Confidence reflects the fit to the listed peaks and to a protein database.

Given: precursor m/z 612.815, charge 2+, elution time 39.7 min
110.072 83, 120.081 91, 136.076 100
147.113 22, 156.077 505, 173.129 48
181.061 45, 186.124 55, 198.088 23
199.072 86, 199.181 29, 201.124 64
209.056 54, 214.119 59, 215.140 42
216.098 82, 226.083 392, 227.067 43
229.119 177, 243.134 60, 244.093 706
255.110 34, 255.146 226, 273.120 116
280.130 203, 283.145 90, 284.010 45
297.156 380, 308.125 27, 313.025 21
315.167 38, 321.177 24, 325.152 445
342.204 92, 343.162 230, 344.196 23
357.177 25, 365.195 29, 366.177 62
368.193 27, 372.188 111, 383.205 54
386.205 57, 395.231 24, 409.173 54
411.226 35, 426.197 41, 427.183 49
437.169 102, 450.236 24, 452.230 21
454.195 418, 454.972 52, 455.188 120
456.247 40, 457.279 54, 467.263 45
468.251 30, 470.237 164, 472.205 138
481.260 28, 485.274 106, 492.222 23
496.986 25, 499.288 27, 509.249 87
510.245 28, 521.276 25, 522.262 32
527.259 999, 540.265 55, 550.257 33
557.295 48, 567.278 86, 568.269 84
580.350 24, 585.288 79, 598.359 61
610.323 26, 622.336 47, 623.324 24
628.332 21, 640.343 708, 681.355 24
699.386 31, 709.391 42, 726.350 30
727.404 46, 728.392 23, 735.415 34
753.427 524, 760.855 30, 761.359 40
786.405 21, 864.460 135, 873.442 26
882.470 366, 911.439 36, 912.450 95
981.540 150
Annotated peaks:
mz,ion
527.259,y5
640.343,y6
244.093,b2
753.427,y7
156.077,y1
325.152,b3-H2O
454.195,b4-H2O
226.083,b2-H2O
882.470,y8
343.162,b3
255.146,y2
229.119,int VE
470.237,y4
981.540,y9
472.205,b4
864.460,y8-H2O
273.120,int GSQ
372.188,int GSQV
342.204,int VEL
509.249,y5-H2O
567.278,b5-H2O
110.072,Imm-H
216.098,a2
585.288,b5
201.124,int VE-CO
366.177,y3-NH3
243.134,int EL
214.119,int NV
386.205,int LGSQ
186.124,int NV-CO
383.205,y3
557.295,a5
622.336,y6-H2O
227.067,b2-NH3
215.140,int EL-CO
456.247,int NVEL
315.167,a3
735.415,y7-H2O
255.110,int GSQ-H2O
365.195,y3-H2O
452.230,y4-H2O
Candidates, best first:
1. ENVELLGSQVH | 99%
Modified residues: none; Chemical formula: C52H85N15O19; Explained intensity: 72%; Protein match: Transmembrane protein 44 (TMEM44, Q2T9K0); Neutral mass: 1223.615 Da; Residues the ladder does not order: E1-N2

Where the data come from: Sample species: Homo sapiens. Which fragmentation method? HCD.